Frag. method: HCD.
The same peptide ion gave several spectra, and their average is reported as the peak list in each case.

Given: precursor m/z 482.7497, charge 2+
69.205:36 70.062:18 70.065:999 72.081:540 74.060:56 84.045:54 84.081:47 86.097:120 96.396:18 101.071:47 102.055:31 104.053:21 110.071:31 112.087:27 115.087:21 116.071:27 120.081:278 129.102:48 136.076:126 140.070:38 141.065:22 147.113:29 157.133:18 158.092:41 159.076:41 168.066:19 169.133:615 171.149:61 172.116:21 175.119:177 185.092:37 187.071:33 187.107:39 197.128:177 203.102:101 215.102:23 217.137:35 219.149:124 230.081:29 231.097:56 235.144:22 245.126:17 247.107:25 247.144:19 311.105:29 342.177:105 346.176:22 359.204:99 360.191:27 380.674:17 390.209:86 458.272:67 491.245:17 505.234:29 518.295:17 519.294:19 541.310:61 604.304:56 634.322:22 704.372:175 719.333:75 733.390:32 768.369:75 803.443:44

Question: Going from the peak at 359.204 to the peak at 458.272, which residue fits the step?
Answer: A residue mass of 99.068, that of valine (V), matches the observed gap of 99.068.

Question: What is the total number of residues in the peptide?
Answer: Peptide length = 8 residues.

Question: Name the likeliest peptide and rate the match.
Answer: {"PVYM(+15.99)VPSR": "high"}

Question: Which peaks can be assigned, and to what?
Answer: y1 175.119, y3 359.204, y4 458.272, y6 768.369, b2 197.128, b3 360.191, y1-17 158.092, y2-17 245.126, y5-64 541.310, y6-64 704.372, y7-64 803.443, a2 169.133, int PS 185.092, int M(+15.99)V 247.107, int YM(+15.99) 311.105, immonium P 70.065, immonium V 72.081, immonium M 104.053, immonium R-17 112.087, immonium Y 136.076